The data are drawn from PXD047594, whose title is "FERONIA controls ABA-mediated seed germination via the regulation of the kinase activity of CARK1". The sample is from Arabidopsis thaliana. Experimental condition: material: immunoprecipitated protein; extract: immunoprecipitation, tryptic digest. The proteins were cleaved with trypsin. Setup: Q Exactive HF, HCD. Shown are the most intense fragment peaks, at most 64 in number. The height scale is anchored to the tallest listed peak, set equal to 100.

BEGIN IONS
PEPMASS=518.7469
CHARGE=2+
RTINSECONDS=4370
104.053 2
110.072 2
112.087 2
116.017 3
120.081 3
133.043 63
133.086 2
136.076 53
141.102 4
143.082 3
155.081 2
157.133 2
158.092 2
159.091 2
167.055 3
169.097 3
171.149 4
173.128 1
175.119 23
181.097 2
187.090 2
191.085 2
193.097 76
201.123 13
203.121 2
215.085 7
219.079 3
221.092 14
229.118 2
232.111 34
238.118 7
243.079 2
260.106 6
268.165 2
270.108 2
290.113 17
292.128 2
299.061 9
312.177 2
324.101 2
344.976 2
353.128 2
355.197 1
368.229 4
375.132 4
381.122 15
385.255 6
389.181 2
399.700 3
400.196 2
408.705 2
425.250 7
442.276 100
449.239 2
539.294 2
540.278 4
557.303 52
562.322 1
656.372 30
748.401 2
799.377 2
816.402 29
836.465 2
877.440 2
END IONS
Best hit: GYC(+57.02)VDGPLR
How sure: low
Alternatives: GYC(+57.02)VDGPIR - low
I/L variants: identical fragment masses.
Explained peaks, taking the likeliest candidate: y4 at 442.276, a2 at 193.097, C(cam) immonium at 133.043, Y immonium at 136.076, y5 at 557.303, int. C(+57.02)V-CO at 232.111, y6 at 656.372, y7 at 816.402, y1 at 175.119, b3 at 381.122, b2 at 221.092, y4-NH3 at 425.250, int. C(+57.02)V at 260.106, y3 at 385.255, y5-NH3 at 540.278, y3-NH3 at 368.229, int. C(+57.02)VD at 375.132, y7-H2O++ at 399.700, a3 at 353.128, y1-NH3 at 158.092, int. GP at 155.081, y7-NH3 at 799.377, int. DGP at 270.108, y5-H2O at 539.294, y7++ at 408.705, R-NH3 immonium at 112.087, int. GPL at 268.165, int. YC(+57.02) at 324.101